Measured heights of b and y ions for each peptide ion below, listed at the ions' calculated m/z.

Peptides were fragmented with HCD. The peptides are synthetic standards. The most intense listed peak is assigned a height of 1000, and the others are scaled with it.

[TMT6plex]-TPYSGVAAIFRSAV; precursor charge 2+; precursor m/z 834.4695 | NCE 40
331.218[1000] "b1" | 1337.721[480] "y13" | 834.456[450] "b6" | 735.387[290] "b5" | 976.530[250] "b8" | 905.493[180] "b7" | 1077.605[160] "y11" | 763.446[110] "y7"
990.573[110] "y10" | 1240.668[110] "y12" | 579.325[90] "y5" | 591.334[80] "b3" | 678.366[70] "b4" | 432.257[60] "y4" | 692.409[60] "y6" | 1089.614[60] "b9"
933.552[50] "y9" | 696.896[40] "b11(2+)" | 740.411[30] "b12(2+)" | 118.086[20] "y1" | 189.123[20] "y2"

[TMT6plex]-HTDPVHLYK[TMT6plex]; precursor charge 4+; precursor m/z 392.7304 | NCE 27
539.339[1000] "y2" | 376.276[700] "y1" | 292.156[490] "b3(2+)" | 493.305[440] "y6(2+)" | 395.245[340] "y4(2+)" | 779.425[330] "b5" | 458.746[320] "b6(2+)" | 652.423[260] "y3"
367.229[240] "b1" | 583.304[220] "b3" | 306.166[160] "b6(3+)" | 184.118[130] "b1(2+)" | 390.216[100] "b5(2+)" | 550.819[100] "y7(2+)" | 340.682[90] "b4(2+)" | 329.206[80] "y6(3+)"
234.642[70] "b2(2+)" | 601.343[60] "y8(2+)" | 515.288[40] "b7(2+)" | 680.357[40] "b4" | 789.482[40] "y4" | 326.715[30] "y3(2+)"

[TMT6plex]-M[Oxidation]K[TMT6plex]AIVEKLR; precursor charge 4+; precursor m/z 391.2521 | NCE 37
403.254[1000] "b3(2+)" | 367.735[920] "b2(2+)" | 545.341[910] "y4" | 416.298[610] "y3" | 175.119[570] "y1" | 459.796[570] "b4(2+)" | 288.203[510] "y2" | 644.409[450] "y5"
509.330[100] "b5(2+)" | 322.708[30] "y5(2+)"

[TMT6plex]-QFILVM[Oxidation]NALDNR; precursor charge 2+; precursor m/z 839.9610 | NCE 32
289.162[1000] "y2" | 358.229[422] "b1" | 618.381[378] "b3" | 731.465[355] "b4" | 830.534[311] "b5" | 505.297[289] "b2" | 175.119[111] "y1" | 1390.760[89] "b10"
702.353[67] "y6" | 1061.541[67] "y9" | 1321.693[67] "y11" | 404.189[44] "y3" | 588.310[44] "y5" | 849.388[44] "y7" | 948.457[44] "y8" | 1174.625[44] "y10"
517.273[22] "y4" | 977.569[22] "b6" | 1091.612[22] "b7" | 1162.649[22] "b8"

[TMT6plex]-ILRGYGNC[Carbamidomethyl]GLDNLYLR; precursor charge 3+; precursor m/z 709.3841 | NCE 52
175.119[1000] "y1" | 343.254[720] "b1" | 456.338[280] "b2" | 678.393[250] "y5" | 288.203[160] "y2" | 610.824[160] "b9(2+)" | 451.266[110] "y3" | 502.298[110] "b7(2+)"
724.880[110] "b11(2+)" | 445.276[90] "b6(2+)" | 306.723[70] "b3(2+)" | 564.350[70] "y4" | 582.313[70] "b8(2+)" | 793.420[60] "y6" | 889.546[40] "b6" | 1294.621[40] "y11"
612.439[30] "b3" | 1220.641[30] "b9" | 335.234[20] "b4(2+)"

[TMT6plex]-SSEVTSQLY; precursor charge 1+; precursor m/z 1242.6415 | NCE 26
1061.568[1000] "b8" | 948.484[760] "b7" | 632.345[410] "b4" | 733.393[340] "b5" | 820.425[290] "b6" | 533.277[210] "b3" | 404.234[40] "b2" | 317.202[30] "b1"

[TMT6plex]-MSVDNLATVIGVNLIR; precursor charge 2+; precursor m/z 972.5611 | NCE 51
776.381[1000] "b5" | 662.338[980] "b4" | 361.211[690] "b1" | 175.119[670] "y1" | 448.243[610] "b2" | 889.465[220] "b6" | 547.311[210] "b3" | 960.502[130] "b7"
288.203[90] "y2" | 401.287[70] "y3" | 671.420[50] "y6" | 1061.550[50] "b8" | 784.504[40] "y7" | 515.330[30] "y4" | 883.572[30] "y8" | 1055.657[20] "y10"

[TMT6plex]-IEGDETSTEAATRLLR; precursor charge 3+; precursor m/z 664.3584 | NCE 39
175.119[1000] "y1" | 644.345[680] "b4" | 400.759[560] "y7(2+)" | 773.388[510] "b5" | 674.365[490] "y12(2+)" | 343.254[280] "b1" | 609.844[250] "y11(2+)" | 472.297[240] "b2"
760.389[230] "y14(2+)" | 908.978[230] "b15(2+)" | 824.910[200] "y15(2+)" | 874.436[160] "b6" | 795.894[120] "b13(2+)" | 852.436[120] "b14(2+)" | 529.318[100] "b3" | 559.320[80] "y10(2+)"
288.203[70] "y2" | 515.804[70] "y9(2+)" | 800.510[70] "y7" | 961.468[70] "b7" | 1191.558[60] "b9" | 365.240[50] "y6(2+)" | 465.280[50] "y8(2+)" | 329.722[30] "y5(2+)"
729.473[30] "y6"

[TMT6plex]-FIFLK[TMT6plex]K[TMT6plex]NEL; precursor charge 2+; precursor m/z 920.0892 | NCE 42
377.239[1000] "b1" | 490.323[620] "b2" | 637.391[520] "b3" | 732.445[260] "y4" | 750.475[250] "b4" | 1089.703[180] "y5" | 1349.856[160] "y7" | 1107.733[150] "b5"
1202.787[100] "y6" | 790.021[70] "b7(2+)" | 854.542[60] "b8(2+)" | 732.999[50] "b6(2+)" | 1462.940[50] "y8" | 545.355[30] "y5(2+)"

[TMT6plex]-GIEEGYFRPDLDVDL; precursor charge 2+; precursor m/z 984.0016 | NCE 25
918.454[1000] "b14(2+)" | 811.407[750] "b12(2+)" | 697.351[540] "b10(2+)" | 860.941[150] "b13(2+)" | 658.361[90] "b4" | 591.311[80] "b8(2+)" | 529.318[70] "b3" | 753.893[70] "b11(2+)"
400.276[60] "b2" | 1309.642[50] "y11" | 786.388[40] "y7" | 878.446[30] "b6" | 1181.615[30] "b8" | 1438.685[30] "y12" | 287.192[20] "b1" | 715.382[20] "b5"
942.489[20] "y8" | 1025.514[20] "b7" | 1567.728[20] "y13" | 247.129[10] "y2" | 1089.557[10] "y9"

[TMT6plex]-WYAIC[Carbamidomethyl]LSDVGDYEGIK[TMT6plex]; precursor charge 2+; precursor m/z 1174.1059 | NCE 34
650.350[1000] "b3" | 376.276[920] "y1" | 416.250[850] "b1" | 546.381[740] "y3" | 838.487[720] "y5" | 579.313[710] "b2" | 763.434[640] "b4" | 923.465[420] "b5"
1010.536[420] "y7" | 1109.604[390] "y8" | 1238.608[310] "b8" | 675.424[190] "y4" | 1036.549[180] "b6" | 1311.663[160] "y10" | 489.360[140] "y2" | 1224.631[110] "y9"
1337.676[110] "b9" | 953.514[100] "y6" | 1123.581[90] "b7" | 1509.724[90] "b11"